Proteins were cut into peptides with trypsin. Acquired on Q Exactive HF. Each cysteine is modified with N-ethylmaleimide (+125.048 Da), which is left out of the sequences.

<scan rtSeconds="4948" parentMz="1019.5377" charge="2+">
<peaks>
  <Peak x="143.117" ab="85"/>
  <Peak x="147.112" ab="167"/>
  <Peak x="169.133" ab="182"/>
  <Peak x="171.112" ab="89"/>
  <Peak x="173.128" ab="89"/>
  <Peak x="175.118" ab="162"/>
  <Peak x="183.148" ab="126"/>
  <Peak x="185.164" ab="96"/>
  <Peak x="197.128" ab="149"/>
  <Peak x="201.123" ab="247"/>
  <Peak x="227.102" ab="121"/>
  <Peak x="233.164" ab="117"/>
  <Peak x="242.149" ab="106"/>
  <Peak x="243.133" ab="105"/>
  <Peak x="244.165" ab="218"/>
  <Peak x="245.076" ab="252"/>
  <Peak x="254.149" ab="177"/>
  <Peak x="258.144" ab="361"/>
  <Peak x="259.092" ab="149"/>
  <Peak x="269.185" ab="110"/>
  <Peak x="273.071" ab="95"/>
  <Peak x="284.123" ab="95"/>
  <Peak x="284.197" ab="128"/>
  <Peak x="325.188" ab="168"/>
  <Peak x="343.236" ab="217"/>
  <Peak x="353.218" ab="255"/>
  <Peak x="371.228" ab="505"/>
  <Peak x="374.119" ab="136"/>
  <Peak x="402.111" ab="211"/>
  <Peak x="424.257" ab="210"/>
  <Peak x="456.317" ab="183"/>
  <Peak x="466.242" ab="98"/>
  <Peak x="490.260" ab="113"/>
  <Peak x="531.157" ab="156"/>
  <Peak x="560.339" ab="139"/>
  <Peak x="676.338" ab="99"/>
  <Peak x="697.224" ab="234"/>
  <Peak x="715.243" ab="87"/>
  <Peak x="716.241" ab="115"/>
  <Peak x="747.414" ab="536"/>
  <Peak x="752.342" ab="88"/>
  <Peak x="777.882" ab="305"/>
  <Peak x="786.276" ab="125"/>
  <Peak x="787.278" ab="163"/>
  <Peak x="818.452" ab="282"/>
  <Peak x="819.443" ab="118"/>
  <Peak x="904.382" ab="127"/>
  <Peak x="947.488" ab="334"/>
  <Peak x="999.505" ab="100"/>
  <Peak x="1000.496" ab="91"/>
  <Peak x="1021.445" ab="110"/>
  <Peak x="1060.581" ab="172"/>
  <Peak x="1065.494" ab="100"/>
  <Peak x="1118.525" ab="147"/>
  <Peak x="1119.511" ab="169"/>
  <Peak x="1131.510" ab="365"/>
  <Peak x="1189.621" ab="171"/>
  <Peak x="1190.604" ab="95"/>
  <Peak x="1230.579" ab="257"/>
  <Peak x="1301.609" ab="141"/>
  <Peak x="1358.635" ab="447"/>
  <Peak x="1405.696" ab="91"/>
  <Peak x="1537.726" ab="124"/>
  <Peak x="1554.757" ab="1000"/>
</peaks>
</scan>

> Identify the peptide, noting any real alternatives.
ISLGLPVGAVINCADNTGAK
Certainty: 98%

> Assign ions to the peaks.
y(15) at 1554.76 | b(4) at 371.23 | y(13) at 1358.64 | y(10) at 1131.51 | y(3)-NH3 at 258.14 | y(15)++ at 777.88 | y(11) at 1230.58 | b(4)-H2O at 353.22 | b(2) at 201.12 | a(4) at 343.24 | int(PVGAV) at 424.26 | int(PVG) at 254.15 | int(PVGA) at 325.19 | y(1) at 147.11 | y(12) at 1301.61 | int(LGL) at 284.20 | y(8) at 904.38 | y(15)-NH3 at 1537.73 | y(5) at 490.26 | a(2) at 173.13

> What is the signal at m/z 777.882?
Ion y(15)++ is the peak at m/z 777.882: the last 15 residues (PVGAVINCADNTGAK), charge 2+.